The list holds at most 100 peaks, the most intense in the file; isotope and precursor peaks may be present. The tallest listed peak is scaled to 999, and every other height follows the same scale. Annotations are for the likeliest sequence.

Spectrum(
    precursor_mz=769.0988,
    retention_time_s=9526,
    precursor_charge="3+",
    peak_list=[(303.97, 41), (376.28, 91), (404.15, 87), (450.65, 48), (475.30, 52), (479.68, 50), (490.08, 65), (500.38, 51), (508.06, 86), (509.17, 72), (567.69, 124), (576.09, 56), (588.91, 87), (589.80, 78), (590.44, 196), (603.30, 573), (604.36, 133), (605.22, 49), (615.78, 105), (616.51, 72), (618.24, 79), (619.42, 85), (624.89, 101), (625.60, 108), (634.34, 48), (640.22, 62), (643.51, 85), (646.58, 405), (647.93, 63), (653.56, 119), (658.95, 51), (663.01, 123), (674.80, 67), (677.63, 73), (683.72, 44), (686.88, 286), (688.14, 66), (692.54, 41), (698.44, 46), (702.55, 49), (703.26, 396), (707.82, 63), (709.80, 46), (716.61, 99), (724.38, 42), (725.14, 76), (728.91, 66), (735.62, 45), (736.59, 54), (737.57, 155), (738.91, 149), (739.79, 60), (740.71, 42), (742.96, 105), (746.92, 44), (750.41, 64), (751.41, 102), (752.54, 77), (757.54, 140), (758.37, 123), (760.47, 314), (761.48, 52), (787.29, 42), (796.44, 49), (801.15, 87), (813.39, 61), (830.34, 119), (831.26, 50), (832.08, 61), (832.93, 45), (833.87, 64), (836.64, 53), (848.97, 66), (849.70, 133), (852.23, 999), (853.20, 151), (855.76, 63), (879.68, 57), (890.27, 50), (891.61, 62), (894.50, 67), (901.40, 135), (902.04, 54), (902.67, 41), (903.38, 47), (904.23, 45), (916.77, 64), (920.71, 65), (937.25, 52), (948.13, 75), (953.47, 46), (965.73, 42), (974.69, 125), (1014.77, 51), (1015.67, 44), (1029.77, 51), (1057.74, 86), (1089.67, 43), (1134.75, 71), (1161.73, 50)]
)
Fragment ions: 603.30 = y5, 830.34 = y7, 901.40 = y8, 508.06 = y9++, 646.58 = b10++, 703.26 = b11++, 738.91 = b12++, 852.23 = b14++, 604.36 = y5 M+1, 831.26 = y7 M+1
Ranked matches: {"[TMT6plex]-TGALLLC[Carbamidomethyl]GYLLANLPTTER": 0.90}
Modifications: a TMT 6/10/11-plex tag on the N-terminus and carbamidomethylation on C7; Chemical formula: C100[13C]4H174N25[15N]O30S; Calculated mass: 2304.2714 Da; Bonds covered: 4 of 18; Source protein: Uncharacterized protein (PAPYR_7483, A0ABQ8UD57); Residues: 1846-1864; Order not fixed by the main ion series: T1-L10, N13-L14, P15-R19

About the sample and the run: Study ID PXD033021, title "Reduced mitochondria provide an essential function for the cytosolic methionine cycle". Source organism: Paratrimastix pyriformis. The sample: material: cells; tmt channels: differential centrifugation subcellular fractions (LOPIT). The digest was prepared with trypsin. MS/MS on Orbitrap Fusion, fragmentation by CID. Fragment m/z values are accurate only to about 0.5.